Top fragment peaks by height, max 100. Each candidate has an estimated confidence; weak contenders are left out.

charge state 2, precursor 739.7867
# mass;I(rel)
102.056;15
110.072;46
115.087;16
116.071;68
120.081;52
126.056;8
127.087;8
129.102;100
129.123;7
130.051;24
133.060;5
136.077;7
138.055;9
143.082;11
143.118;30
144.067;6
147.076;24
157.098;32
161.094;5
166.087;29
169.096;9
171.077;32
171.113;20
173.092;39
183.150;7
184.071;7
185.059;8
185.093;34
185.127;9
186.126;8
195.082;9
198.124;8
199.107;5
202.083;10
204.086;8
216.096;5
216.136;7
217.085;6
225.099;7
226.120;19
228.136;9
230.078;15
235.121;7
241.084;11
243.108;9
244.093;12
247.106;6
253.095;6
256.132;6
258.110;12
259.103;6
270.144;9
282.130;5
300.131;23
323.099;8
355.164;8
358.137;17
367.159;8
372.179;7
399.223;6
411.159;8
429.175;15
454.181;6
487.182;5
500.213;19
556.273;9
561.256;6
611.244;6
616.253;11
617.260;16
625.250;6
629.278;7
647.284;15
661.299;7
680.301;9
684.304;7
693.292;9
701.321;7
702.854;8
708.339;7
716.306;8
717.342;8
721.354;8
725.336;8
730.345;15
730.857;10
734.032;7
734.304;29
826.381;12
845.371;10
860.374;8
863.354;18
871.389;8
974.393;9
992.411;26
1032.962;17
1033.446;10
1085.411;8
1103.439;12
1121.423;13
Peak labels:
243.108: y2 +HS
300.131: y3 +G
429.175: y4 +E
500.213: y5 +A
647.284: y6 +F
734.304: y7 +S
863.354: y8 +E
992.411: y9 +E
1121.423: y10 +E
625.250: y11^2 +Q
230.078: b2 +ND
358.137: b3 +Q
487.182: b4 +E
225.099: y2-H2O
411.159: y4-H2O
629.278: y6-H2O
716.306: y7-H2O
974.393: y9-H2O
1103.439: y10-H2O
616.253: y11-H2O^2
202.083: a2
258.110: internal AEG
102.056: immonium E
110.072: immonium H
120.081: immonium F
Peptide matches:
1. NDQEEESFAEGHS | 0.99
Modified residues: none | Formula: C59H83N17O28 | Matched intensity: 29% | Bonds covered: 10 of 12 | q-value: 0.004 | Organism: Homo sapiens | Observed mass: 1477.559 Da | Residues whose order the peaks leave open: N1-D2, H12-S13

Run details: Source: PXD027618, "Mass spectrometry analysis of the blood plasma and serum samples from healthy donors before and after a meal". Organism of origin: Homo sapiens. Serum mixed with guanidine hydrochloride; peptides separated from proteins by 10 kDa ultrafiltration; desalted on C18 SPE; nano-LC-MS/MS on Q Exactive HF, label-free. Recorded for this sample: material: blood serum; clinical group: healthy; extract: endogenous peptides (below 10 kDa ultrafiltrate, C18 desalted). The peptides were not produced by a protease digestion step. Acquired on Q Exactive HF.